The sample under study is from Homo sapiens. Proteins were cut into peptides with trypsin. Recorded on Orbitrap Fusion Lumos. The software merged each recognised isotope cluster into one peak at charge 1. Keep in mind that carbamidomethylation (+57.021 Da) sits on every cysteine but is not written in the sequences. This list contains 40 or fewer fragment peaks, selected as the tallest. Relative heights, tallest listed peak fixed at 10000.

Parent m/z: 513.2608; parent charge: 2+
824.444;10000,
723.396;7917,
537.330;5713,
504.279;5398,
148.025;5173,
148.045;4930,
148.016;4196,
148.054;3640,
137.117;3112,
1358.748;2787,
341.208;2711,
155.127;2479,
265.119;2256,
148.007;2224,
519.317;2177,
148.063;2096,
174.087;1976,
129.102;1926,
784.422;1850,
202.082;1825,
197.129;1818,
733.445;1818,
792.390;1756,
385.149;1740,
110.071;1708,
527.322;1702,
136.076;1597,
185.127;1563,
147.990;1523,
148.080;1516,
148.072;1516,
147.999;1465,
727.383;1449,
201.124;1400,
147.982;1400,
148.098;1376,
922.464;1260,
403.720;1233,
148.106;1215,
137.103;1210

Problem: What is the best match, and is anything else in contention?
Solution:
1. NSTGEPVWK(+8.01): 0.99

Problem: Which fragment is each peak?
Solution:
  824.444 y7
  723.396 y6
  537.330 y4
  137.117 y1-H2O
  341.208 y2
  155.127 y1
  519.317 y4-H2O
  174.087 a2
  202.082 b2
  403.720 y7-H2O^2+

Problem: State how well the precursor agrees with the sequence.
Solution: That is an error of +0.1 ppm, since the calculated m/z is 513.2607.

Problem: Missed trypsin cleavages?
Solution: Zero.

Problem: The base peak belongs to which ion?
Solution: Assignment for m/z 824.444: y7, i.e. the last 7 residues (TGEPVWK), charge 1+.